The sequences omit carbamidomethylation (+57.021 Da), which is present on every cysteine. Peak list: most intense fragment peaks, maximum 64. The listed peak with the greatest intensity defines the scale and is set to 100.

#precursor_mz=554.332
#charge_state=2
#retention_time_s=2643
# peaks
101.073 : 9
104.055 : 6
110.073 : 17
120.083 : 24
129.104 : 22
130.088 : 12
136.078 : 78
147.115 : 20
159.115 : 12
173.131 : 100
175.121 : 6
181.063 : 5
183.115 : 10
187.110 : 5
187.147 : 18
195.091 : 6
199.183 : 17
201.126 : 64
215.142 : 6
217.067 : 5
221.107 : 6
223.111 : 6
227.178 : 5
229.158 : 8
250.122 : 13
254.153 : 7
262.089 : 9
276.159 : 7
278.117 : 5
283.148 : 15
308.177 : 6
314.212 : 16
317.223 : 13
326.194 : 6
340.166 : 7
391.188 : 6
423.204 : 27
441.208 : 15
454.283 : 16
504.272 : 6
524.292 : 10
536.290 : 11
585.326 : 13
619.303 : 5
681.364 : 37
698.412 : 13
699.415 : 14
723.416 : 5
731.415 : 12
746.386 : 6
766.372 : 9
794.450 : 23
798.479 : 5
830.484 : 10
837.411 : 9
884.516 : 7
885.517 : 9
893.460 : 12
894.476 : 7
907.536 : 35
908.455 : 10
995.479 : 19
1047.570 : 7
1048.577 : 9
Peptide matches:
1. TVLIGTNYVK | high, 99%
Formula: C51H86N12O15 | Matched intensity: 51% | Bond coverage: 5 of 9 | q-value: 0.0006 | Protein's organism: Carnobacterium maltaromaticum | Termini: one end was not made by the enzyme | Residues whose order the peaks leave open: T1-V2, G5-N7, Y8-V9
Assignments: {"a2": 173.13, "Y immonium": 136.08, "b2": 201.13, "y6": 681.36, "y8": 907.54, "y7": 794.45, "y1-H2O": 129.10, "y1": 147.12, "internal LI-CO": 199.18, "b3": 314.21, "b7": 699.42, "internal NY-CO": 250.12, "y1-NH3": 130.09, "b2-H2O": 183.12, "y2-NH3": 229.16, "internal NY": 278.12, "internal LI": 227.18}

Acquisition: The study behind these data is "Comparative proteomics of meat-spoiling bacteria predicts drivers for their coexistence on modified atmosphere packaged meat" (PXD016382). Sample details: material: bacterial cells; medium: meat simulation medium; time: exponential growth phase. Proteolytic enzyme: trypsin. Fragmentation by HCD; spectra measured on Q Exactive HF-X.